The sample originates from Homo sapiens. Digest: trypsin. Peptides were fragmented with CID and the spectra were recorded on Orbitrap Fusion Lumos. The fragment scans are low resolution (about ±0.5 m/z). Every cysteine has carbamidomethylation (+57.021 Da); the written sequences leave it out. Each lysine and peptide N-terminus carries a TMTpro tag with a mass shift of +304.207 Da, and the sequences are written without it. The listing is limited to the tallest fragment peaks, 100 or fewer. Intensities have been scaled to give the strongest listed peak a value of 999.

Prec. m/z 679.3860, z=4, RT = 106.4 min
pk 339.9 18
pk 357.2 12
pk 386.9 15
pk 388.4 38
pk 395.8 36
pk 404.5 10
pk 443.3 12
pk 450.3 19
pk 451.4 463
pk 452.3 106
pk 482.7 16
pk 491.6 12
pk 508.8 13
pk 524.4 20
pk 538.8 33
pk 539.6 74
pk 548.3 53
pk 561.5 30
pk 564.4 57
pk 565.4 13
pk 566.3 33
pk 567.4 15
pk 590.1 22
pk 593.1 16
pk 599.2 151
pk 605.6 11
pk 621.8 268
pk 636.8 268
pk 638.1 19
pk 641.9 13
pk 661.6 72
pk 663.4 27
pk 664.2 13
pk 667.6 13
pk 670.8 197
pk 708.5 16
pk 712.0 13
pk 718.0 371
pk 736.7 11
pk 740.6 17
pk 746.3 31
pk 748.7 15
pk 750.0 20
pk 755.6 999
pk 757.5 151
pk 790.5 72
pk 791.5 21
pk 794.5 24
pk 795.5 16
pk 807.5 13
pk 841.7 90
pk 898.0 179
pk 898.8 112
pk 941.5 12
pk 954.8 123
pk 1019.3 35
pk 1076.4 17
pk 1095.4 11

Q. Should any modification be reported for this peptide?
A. None to report.

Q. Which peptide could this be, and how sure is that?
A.
1) HVFWGSGSHTLPALLENLK: 98%

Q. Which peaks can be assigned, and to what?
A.
451.4 → y1
452.3 → y1 isotope
564.4 → y2
565.4 → y2 isotope
599.2 → b14 3+
636.8 → b15 3+
661.6 → y3-NH3
670.8 → y16-H2O 3+ or y16-NH3 3+
718.0 → b17 3+
755.6 → b18 3+
757.5 → b11 2+
790.5 → y4-NH3
791.5 → y4-NH3 isotope
841.7 → b13 2+
898.0 → b14 2+
954.8 → b15 2+
1019.3 → b16 2+

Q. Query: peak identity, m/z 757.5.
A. m/z 757.5 is labelled b11 2+, which refers to the first 11 residues (HVFWGSGSHTL), charge 2+.

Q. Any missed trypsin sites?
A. None were missed.

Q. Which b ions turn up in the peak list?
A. b11, b13, b14, b15, b16, b17 and b18.